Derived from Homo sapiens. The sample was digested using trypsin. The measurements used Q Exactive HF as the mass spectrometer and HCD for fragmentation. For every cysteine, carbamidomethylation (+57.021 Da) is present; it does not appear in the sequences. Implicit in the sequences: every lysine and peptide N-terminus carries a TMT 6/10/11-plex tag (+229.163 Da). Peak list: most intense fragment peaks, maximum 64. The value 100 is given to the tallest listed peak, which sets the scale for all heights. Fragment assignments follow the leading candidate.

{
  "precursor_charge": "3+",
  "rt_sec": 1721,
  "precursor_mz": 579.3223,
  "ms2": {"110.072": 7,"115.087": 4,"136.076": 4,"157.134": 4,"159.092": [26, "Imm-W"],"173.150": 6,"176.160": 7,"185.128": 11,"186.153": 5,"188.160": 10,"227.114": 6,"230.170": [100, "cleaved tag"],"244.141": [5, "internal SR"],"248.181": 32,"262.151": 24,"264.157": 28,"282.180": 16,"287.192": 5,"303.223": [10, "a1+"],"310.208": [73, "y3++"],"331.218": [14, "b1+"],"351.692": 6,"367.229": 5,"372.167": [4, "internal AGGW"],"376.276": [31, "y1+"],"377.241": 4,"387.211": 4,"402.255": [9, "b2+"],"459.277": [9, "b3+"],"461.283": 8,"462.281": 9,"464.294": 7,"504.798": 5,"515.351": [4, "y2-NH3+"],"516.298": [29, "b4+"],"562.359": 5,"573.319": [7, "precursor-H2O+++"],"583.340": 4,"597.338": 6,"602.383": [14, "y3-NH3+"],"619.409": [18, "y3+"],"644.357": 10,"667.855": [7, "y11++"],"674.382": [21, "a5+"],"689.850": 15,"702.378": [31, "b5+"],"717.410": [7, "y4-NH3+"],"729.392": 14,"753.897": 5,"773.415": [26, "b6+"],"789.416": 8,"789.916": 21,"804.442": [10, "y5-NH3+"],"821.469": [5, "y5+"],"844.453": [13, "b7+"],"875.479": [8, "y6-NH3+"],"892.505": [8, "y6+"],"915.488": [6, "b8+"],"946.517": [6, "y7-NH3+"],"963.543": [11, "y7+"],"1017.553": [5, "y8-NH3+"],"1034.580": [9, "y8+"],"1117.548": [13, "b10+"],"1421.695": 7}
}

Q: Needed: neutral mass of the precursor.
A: Taking the proton mass 1.00728 off the m/z and then multiplying by 3 gives 1734.945 Da.

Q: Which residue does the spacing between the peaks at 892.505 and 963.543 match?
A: The distance between the peaks is 71.038, which fits the residue mass of alanine (A), 71.037.

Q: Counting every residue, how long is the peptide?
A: Number of residues: 13.

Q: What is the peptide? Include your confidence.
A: TAGGWAAASDSRK [0.99]

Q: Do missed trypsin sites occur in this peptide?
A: It contains 1, located after R12.

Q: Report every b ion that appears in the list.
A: b1, b2, b3, b4, b5, b6, b7, b8 and b10.

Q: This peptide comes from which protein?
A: Glutathione hydrolase 1 proenzyme (GGT1, P19440), residues 550 to 562; the same sequence is also encoded elsewhere (other genes: 3).